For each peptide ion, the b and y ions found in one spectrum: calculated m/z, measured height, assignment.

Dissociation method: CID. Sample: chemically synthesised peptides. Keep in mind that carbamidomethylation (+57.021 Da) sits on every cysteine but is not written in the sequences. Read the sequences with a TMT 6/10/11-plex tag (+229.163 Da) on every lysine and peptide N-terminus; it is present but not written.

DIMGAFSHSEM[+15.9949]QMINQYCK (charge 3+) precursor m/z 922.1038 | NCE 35
345.197 9 b1
376.276 38 y1
414.218 2 y4 2+
458.281 9 b2
536.306 51 y2
544.773 7 b8 2+
588.289 20 b9 2+
589.322 20 b3
646.343 9 b4
652.811 33 b10 2+
657.331 2 y8 2+
699.370 58 y3
717.380 29 b5
726.328 33 b11 2+
730.849 4 y9 2+
790.358 89 b12 2+
795.370 4 y10 2+
827.428 36 y4
838.886 20 y11 2+
855.878 98 b13 2+
864.449 33 b6
907.415 24 y12 2+
912.420 9 b14 2+
941.471 100 y5
950.931 4 y13 2+
951.481 27 b7
969.441 33 b15 2+
1024.465 20 y14 2+
1033.471 40 b16 2+
1054.555 56 y6
1059.984 4 y15 2+
1088.540 29 b8
1115.002 7 b17 2+
1154.015 7 y17 2+
1175.572 9 b9
1185.596 31 y7
1195.018 11 b18 2+
1210.557 7 y18 2+
1304.614 29 b10
1313.654 16 y8
1451.650 2 b11
1460.690 7 y9
1589.732 4 y10
1676.764 2 y11

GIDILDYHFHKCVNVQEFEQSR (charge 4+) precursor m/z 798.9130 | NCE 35
287.192 1 b1
390.210 5 y3
398.185 2 y6 2+
400.276 4 b2
462.215 1 y7 2+
480.921 1 b10 3+
511.749 3 y8 2+
515.303 22 b3
519.252 6 y4
568.770 4 y9 2+
578.814 24 b8 2+
584.968 6 y12 3+
600.007 15 b11 3+
618.304 5 y10 2+
628.387 11 b4
630.654 7 y13 3+
652.348 17 b9 2+
653.350 14 b12 3+
666.321 13 y5
679.677 14 y14 3+
686.373 21 b13 3+
698.320 11 y11 2+
720.877 12 b10 2+
724.387 36 b14 3+
725.364 33 y15 3+
741.471 16 b5
757.410 33 b15 3+
779.718 94 y16 3+
818.060 7 y17 3+
843.110 9 b17 3+
855.755 11 y18 3+
856.498 100 b6
876.949 24 y12 2+
892.133 6 b18 3+
893.450 32 y19 3+
899.506 7 b11 2+
923.422 19 y7
931.792 5 y20 3+
935.147 17 b19 3+
945.478 67 y13 2+
969.487 10 y21 3+
977.834 7 b20 3+
979.522 7 b12 2+
1006.844 10 b21 3+
1019.012 32 y14 2+
1019.561 62 b7
1022.490 12 y8
1029.056 3 b13 2+
1086.077 6 b14 2+
1087.542 14 y15 2+
1135.611 3 b15 2+
1136.533 15 y9
1156.620 6 b8
1169.073 4 y16 2+
1199.641 2 b16 2+
1226.587 4 y17 2+
1235.601 4 y10
1283.129 1 y18 2+
1303.688 2 b9
1395.632 8 y11
1397.184 5 y20 2+
1440.747 11 b10

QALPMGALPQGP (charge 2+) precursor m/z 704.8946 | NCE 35
301.151 5 y3
398.203 56 y4
511.287 14 y5
542.350 19 b3
582.325 5 y6
639.346 14 y7
770.387 7 y8
867.439 14 y9
898.502 16 b7
980.523 5 y10
1011.586 100 b8
1108.639 2 b9
1236.697 2 b10

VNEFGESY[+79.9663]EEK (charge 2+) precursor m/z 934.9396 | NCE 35
329.239 23 b1
376.276 37 y1
443.282 28 b2
505.318 26 y2
572.324 63 b3
634.361 13 y3
649.281 2 y8 2+
719.393 49 b4
770.824 1 y10 2+
776.414 25 b5
877.391 100 y4
905.457 65 b6
964.423 60 y5
992.489 13 b7
1150.487 72 y7
1235.518 3 b8
1297.555 60 y8
1364.561 19 b9
1426.598 3 y9
1493.604 35 b10
1540.641 33 y10

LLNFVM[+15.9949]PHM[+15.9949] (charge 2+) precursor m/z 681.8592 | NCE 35
303.112 10 y2
343.254 5 b1
400.165 42 y3
456.338 5 b2
547.200 4 y4
570.381 7 b3
599.336 60 b8 2+
646.269 2 y5
717.450 12 b4
793.337 2 y6
816.518 38 b5
907.380 4 y7
963.553 100 b6
1020.464 4 y8
1060.606 1 b7
1197.665 3 b8